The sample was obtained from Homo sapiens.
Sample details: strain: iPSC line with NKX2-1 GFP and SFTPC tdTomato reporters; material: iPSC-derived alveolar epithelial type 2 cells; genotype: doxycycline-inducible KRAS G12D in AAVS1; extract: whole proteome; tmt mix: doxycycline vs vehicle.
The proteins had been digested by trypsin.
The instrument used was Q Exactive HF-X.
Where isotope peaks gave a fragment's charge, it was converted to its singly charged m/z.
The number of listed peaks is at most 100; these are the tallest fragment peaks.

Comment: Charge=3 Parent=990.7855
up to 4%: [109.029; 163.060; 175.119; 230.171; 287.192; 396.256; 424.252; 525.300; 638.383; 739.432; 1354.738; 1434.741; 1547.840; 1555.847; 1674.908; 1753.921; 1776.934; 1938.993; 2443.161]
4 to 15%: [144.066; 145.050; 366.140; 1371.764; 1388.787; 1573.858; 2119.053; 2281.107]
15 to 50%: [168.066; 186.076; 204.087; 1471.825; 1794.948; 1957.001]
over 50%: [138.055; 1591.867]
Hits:
1. [TMT6plex]-GHTLTLN[Glycan:HexNAc3Hex6]FTR (strong, 90%)
Modifications: a TMT 6/10/11-plex tag on the N-terminus and an N-glycan of composition HexNAc3Hex6 on N7 | Molecular formula: C119[13C]4H201N20[15N]O62 | Monoisotopic mass: 2969.3326 Da | Protein: Lysosome-associated membrane glycoprotein 1 (LAMP1, P11279) | Position in protein: 97-106 | Measured neutral mass: 2969.335 Da
Fragment ions: 138.06 oxonium HexNAc fragment; 144.07 oxonium HexNAc fragment; 168.07 oxonium HexNAc-2H2O; 175.12 y1; 186.08 oxonium HexNAc-H2O; 204.09 oxonium HexNAc; 230.17 whole tag; 287.19 b1; 366.14 oxonium HexHexNAc; 396.26 a2; 424.25 b2; 525.30 b3; 638.38 b4; 739.43 b5; 1388.79 Y0; 1591.87 Y1; 1794.95 Y2; 1957.00 Y3; 2119.05 Y4; 2281.11 Y5